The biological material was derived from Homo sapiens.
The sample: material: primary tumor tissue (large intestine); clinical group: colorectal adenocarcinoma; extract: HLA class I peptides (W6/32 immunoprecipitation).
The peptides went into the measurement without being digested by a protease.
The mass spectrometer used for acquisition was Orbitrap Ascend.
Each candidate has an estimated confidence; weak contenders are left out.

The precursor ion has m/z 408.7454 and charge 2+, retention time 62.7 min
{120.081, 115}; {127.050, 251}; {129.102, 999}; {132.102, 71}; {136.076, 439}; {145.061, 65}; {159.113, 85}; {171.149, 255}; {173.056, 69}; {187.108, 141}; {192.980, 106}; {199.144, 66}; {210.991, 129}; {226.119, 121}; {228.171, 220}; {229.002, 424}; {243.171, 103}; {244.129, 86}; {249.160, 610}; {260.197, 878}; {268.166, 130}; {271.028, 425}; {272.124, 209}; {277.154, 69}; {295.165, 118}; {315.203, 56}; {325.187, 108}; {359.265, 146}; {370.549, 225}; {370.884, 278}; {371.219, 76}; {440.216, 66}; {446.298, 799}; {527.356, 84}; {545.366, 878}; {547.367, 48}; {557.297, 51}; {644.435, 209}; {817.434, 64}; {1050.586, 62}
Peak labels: {"y1": 132.102, "a2": 145.061, "b2": 173.056, "y2-NH3": 243.171, "a3": 244.129, "y2": 260.197, "b3": 272.124, "internal SVK": 315.203, "y3": 359.265, "b5-H2O": 440.216, "y4": 446.298, "y5-H2O": 527.356, "y5": 545.366, "b6": 557.297, "y6": 644.435}
Leading candidate: GDVVSVKL
Certainty: 0.99
Modifications: none
Molecular formula: C36H65N9O12
Calculated mass: 815.4753 Da
Share of listed intensity explained: 40%
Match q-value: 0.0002
Taxon: Homo sapiens
Observed mass: 815.476 Da
Order not shown by the fragments: G1-D2